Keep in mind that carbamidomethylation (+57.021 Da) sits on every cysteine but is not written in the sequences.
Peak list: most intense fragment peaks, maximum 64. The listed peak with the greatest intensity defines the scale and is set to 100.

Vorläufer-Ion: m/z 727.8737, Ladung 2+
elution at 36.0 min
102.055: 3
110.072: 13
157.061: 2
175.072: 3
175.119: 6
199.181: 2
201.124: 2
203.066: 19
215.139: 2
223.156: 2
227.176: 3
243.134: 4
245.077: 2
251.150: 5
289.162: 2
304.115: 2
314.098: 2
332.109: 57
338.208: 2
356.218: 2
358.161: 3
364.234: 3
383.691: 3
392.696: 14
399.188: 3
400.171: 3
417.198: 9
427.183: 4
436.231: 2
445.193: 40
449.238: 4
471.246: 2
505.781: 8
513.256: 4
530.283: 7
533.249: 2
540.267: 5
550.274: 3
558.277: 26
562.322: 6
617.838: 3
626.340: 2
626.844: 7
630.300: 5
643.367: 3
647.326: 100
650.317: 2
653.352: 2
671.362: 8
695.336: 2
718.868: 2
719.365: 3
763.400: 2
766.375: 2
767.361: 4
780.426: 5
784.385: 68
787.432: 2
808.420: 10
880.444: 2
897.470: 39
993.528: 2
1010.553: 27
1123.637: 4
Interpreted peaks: imm E = 102.055; imm H = 110.072; a2+ = 175.072; y1+ = 175.119; internal-IL-CO = 199.181; b2+ = 203.066; internal-EI-CO = 215.139; internal-LH-CO = 223.156; internal-IL = 227.176; internal-EI = 243.134; internal-DE = 245.077; internal-LH = 251.150; y2+ = 289.162; a3+ = 304.115; b3-H2O+ = 314.098; b3+ = 332.109; internal-EIL-H2O = 338.208; internal-EIL = 356.218; internal-DEI = 358.161; internal-LLH = 364.234; y6++ = 392.696; a4+ = 417.198; b4-H2O+ = 427.183; y3+ = 436.231; b4+ = 445.193; y7++ = 449.238; internal-DEIL = 471.246; y8++ = 505.781; a5+ = 530.283; y4-NH3+ = 533.249; b5-H2O+ = 540.267; y4+ = 550.274; b5+ = 558.277; y9++ = 562.322; y10-H2O++ = 617.838; y10++ = 626.844; y5-NH3+ = 630.300; a6+ = 643.367; y5+ = 647.326; b6-H2O+ = 653.352; b6+ = 671.362; precursor-H2O++ = 718.868; precursor-NH3++ = 719.365; y6-NH3+ = 767.361; a7+ = 780.426; y6+ = 784.385; b7+ = 808.420; y7-NH3+ = 880.444; y7+ = 897.470; y8-NH3+ = 993.528; y8+ = 1010.553; y9+ = 1123.637
Call: SDEILLHPNFNR (0.99)
Modified residues: none
Molecular formula: C64H99N19O20
Calculated mass: 1453.7314 Da
Mass error: +1.0 ppm
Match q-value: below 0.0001
Protein match: Glycine dehydrogenase (decarboxylating) (gcvP, Q7N199)
Location: 470-481
Protein's organism: Photorhabdus laumondii
Neutral mass: 1453.733 Da

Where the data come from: The sample derives from Photorhabdus laumondii. Protein digestion was performed with trypsin. Acquisition instrument: Q Exactive.